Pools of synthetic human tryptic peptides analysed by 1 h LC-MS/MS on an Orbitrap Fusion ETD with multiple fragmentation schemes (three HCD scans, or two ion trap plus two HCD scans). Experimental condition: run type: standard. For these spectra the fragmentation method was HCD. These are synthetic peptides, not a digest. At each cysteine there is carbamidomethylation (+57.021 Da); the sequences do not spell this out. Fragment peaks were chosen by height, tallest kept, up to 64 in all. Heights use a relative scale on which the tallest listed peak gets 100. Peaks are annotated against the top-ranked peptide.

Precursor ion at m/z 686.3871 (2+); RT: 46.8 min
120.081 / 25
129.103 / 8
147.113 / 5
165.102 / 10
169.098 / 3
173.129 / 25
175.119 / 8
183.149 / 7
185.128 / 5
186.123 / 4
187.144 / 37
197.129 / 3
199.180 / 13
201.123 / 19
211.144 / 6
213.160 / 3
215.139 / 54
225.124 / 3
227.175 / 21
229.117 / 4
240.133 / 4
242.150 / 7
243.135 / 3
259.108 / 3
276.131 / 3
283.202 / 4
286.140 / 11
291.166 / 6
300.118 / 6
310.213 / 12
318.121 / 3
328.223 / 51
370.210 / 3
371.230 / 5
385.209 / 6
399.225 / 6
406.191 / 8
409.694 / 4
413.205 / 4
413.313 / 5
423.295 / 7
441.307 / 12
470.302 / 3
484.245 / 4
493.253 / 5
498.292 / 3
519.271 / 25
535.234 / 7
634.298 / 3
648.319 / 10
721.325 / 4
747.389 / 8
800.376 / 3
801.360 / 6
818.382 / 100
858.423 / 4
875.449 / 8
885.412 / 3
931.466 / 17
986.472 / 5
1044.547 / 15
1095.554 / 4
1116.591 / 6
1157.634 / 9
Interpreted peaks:
| m/z | ion |
|---|---|
| 175.119 | y1+ |
| 406.191 | y3+ |
| 519.271 | y4+ |
| 634.298 | y5+ |
| 721.325 | y6+ |
| 818.382 | y7+ |
| 409.694 | y7++ |
| 931.466 | y8+ |
| 1044.547 | y9+ |
| 1157.634 | y10+ |
| 215.139 | b2+ |
| 328.223 | b3+ |
| 441.307 | b4+ |
| 318.121 | y2-NH3+ |
| 800.376 | y7-H2O+ |
| 801.360 | y7-NH3+ |
| 197.129 | b2-H2O+ |
| 310.213 | b3-H2O+ |
| 423.295 | b4-H2O+ |
| 187.144 | a2+ |
| 413.313 | a4+ |
| 183.149 | internal IP-CO |
| 185.128 | internal LA |
| 199.180 | internal II-CO |
| 201.123 | internal DL-CO |
| 211.144 | internal IP |
| 227.175 | internal II |
| 229.117 | internal DL |
| 300.118 | internal PSD |
| 413.205 | internal IPSD |
What it could be:
- TIILIPSDLACR (confidence 0.99)
Mods: only the fixed ones
Monoisotopic mass: 1370.7592 Da
Precursor mass error: +0.3 ppm
Matched intensity: 68%
Precursor neutral mass: 1370.760 Da